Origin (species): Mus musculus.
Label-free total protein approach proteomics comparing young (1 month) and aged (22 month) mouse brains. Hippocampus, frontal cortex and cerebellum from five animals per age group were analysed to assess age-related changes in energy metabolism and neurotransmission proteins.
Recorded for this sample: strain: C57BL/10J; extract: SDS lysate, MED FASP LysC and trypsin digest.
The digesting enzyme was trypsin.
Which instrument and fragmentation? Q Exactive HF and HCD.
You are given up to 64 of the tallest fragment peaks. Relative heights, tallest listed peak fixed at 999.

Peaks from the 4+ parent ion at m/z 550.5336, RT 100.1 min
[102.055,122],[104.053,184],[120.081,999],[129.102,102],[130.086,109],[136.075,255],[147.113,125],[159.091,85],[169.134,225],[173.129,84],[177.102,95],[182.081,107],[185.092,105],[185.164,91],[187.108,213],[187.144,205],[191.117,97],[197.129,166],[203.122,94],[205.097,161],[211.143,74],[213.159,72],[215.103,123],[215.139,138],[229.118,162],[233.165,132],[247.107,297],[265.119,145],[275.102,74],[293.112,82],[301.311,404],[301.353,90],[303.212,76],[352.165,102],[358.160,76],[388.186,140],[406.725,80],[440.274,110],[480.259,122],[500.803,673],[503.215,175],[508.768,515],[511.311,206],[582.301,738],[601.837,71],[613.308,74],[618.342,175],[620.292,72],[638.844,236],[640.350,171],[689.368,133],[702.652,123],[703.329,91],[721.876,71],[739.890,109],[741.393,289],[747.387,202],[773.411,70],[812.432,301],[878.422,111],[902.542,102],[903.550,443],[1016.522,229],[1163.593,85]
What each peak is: y1 at 147.113 | y2 at 303.212 | y3 at 440.274 | y4 at 511.311 | y5 at 640.350 | y6 at 741.393 | y7 at 812.432 | y7 2+ at 406.725 | y8 2+ at 480.259 | y9 at 1016.522 | y9 2+ at 508.768 | y10 at 1163.593 | y10 2+ at 582.301 | y11 2+ at 638.844 | y12 2+ at 689.368 | y13 2+ at 739.890 | b2 at 293.112 | b5 at 620.292 | y1-H2O at 129.102 | y1-NH3 at 130.086 | b2-H2O at 275.102 | b3-H2O at 388.186 | b4-H2O at 503.215 | b6-H2O at 703.329 | a1 at 102.055 | a2 at 265.119 | internal-FG-CO at 177.102 | internal-DV-CO at 187.108 | internal-TL-CO at 187.144 | internal-TL-H2O at 197.129 | internal-FG at 205.097 | internal-DV at 215.103 | internal-TL at 215.139 | internal-ID at 229.118 | internal-FGF at 352.165 | Imm-F at 120.081 | Imm-Y at 136.075
Possible sequences:
* EYIDVTTTLFGFATEAHRK, probability 99%
Modified residues: none; Molecular formula: C100H151N25O31; Calculated mass: 2198.1008 Da; Precursor error: +2.0 ppm; Matched intensity: 63%; Source protein: Nesprin-1 (Syne1, Q6ZWR6); Precursor neutral mass: 2198.105 Da; Order not shown by the fragments: E1-Y2, I3-V5